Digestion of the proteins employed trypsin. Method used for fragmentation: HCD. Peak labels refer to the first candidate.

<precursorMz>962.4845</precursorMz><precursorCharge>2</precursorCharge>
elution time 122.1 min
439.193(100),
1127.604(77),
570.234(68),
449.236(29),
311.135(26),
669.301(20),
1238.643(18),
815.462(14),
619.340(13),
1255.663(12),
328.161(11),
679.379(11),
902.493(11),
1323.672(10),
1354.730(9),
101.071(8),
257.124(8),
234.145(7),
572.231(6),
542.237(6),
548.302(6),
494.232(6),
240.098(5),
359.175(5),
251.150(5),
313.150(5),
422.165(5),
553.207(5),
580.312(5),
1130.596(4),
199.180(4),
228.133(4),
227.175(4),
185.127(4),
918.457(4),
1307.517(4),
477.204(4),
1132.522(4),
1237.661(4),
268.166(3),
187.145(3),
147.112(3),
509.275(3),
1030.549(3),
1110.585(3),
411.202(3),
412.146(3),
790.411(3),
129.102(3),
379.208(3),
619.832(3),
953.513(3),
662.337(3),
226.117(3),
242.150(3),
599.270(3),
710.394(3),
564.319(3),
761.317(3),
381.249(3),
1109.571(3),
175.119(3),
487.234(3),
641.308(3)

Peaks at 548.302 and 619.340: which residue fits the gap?
The spacing comes out at 71.038. That corresponds to alanine (A), residue mass 71.037.

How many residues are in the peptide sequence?
Its length is 18 residues.

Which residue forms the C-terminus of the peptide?
Lysine (K)

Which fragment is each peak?
Imm-Q: 101.07
y1-H2O: 129.10
y1: 147.11
internal-QP: 226.12
internal-VQ: 228.13
y2: 234.15
internal-QQ: 257.12
internal-PVA: 268.17
b3: 311.14
internal-PQS: 313.15
internal-AQQ: 328.16
internal-QMV: 359.18
b4-NH3: 422.17
b4: 439.19
y4: 449.24
internal-QQMV: 487.23
a5: 542.24
y5: 548.30
b5-NH3: 553.21
b5: 570.23
internal-PQSPVA: 580.31
y6: 619.34
a6: 641.31
b6: 669.30
y8: 815.46
y9: 902.49
y10: 1030.55
y11-NH3: 1110.59
y11: 1127.60
y12-H2O: 1237.66
y12-NH3: 1238.64
y12: 1255.66
y13: 1354.73

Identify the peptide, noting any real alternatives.
* (-17.03)-QAQQMVQPQSPVAVSQSK (99%)

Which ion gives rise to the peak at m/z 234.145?
m/z 234.145: y2, the last 2 residues (SK), charge 1+.